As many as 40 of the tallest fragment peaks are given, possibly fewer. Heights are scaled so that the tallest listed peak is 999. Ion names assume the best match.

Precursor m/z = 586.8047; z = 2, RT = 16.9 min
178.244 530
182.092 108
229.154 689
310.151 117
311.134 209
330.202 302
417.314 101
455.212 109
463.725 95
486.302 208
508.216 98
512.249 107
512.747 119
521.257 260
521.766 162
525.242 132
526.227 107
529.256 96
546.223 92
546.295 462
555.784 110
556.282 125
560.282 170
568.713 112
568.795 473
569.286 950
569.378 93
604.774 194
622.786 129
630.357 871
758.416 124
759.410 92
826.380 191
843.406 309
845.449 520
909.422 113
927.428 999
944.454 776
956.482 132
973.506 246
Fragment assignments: 182.092: b2-H2O; 229.154: y2; 310.151: b3-H2O; 311.134: b3-NH3; 330.202: y3; 463.725: b9-H2O^2+; 486.302: y4; 512.249: b10-H2O^2+; 512.747: b10-NH3^2+; 521.257: b10^2+; 525.242: b5-H2O; 526.227: b5-NH3; 630.357: y6; 758.416: y7; 826.380: b8-NH3; 843.406: b8; 845.449: y8; 927.428: b9-NH3; 944.454: b9; 956.482: y9-NH3; 973.506: y9
Peptide: QAQSQGSRTPL (prob. 99%)
Chemical formula: C47H81N17O18
Calculated monoisotopic mass: 1171.5945 Da
Precursor error: +0.3 ppm
Protein: Beta/gamma crystallin domain-containing protein 1 (CRYBG1, Q9Y4K1)
Protein positions: 1041-1051

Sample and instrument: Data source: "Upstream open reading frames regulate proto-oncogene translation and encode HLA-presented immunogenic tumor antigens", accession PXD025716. The sample was obtained from Homo sapiens. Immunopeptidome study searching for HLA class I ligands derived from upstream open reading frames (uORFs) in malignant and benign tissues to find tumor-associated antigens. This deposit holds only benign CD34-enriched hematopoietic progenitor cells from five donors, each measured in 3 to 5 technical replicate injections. Recorded for this sample: material: CD34-enriched hematopoietic progenitor cells from mobilized blood; clinical group: benign (no hematological malignancy); extract: HLA class I peptides (W6/32 immunoaffinity); method: nano-LC-MS/MS, Orbitrap Fusion Lumos, CID, positive. The peptides went into the measurement without being digested by a protease. For these spectra the fragmentation method was CID.